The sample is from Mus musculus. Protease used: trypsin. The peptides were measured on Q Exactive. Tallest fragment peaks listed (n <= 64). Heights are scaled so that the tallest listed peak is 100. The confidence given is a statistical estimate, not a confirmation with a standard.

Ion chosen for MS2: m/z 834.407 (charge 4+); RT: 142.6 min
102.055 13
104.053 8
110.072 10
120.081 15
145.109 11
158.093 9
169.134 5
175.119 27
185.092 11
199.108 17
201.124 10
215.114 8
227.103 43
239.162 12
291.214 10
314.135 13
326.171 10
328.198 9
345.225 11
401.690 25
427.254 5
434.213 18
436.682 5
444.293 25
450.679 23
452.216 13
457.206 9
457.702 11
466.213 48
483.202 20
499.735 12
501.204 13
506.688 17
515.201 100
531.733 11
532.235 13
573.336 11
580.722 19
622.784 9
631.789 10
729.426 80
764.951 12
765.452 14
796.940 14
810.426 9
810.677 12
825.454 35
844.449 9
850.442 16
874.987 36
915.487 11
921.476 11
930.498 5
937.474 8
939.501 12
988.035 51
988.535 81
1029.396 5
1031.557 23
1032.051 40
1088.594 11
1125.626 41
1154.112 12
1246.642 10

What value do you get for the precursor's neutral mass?
3333.599 Da [(m/z − 1.00728) × 4].

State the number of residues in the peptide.
It has 29 residues.

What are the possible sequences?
{"(+144.10)-RGS(+79.97)M(+15.99)NNEMLSPEVGPVRDPLADGVEVLGR": "99%"}

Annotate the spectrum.
175.119 (y1) | 345.225 (y3) | 444.293 (y4) | 573.336 (y5) | 729.426 (y7) | 844.449 (y8) | 915.487 (y9) | 1125.626 (y11) | 796.940 (y15++) | 825.454 (y16++) | 874.987 (y17++) | 939.501 (y18++) | 988.035 (y19++) | 1031.557 (y20++) | 850.442 (y24+++) | 937.474 (y26+++) | 450.679 (b6++) | 1029.396 (b7) | 515.201 (b7++) | 580.722 (b8++) | 158.093 (y1-NH3) | 215.114 (y2-NH3) | 328.198 (y3-NH3) | 930.498 (y18-H2O++) | 427.254 (b3-H3PO4) | 401.690 (b6-H3PO4++) | 466.213 (b7-H3PO4++) | 506.688 (b7-NH3++) | 531.733 (b8-H3PO4++) | 631.789 (b10-H3PO4++) | 185.092 (int. SP) | 199.108 (int. PE-CO) | 201.124 (int. LS) | 227.103 (int. PE) | 314.135 (int. SPE) | 326.171 (int. PEV) | 102.055 (E immonium) | 104.053 (M immonium) | 145.109 (intact tag) | 532.235 (b8-H3PO4++ 13C) | 988.535 (y19++ 13C) | 1032.051 (y20++ 13C)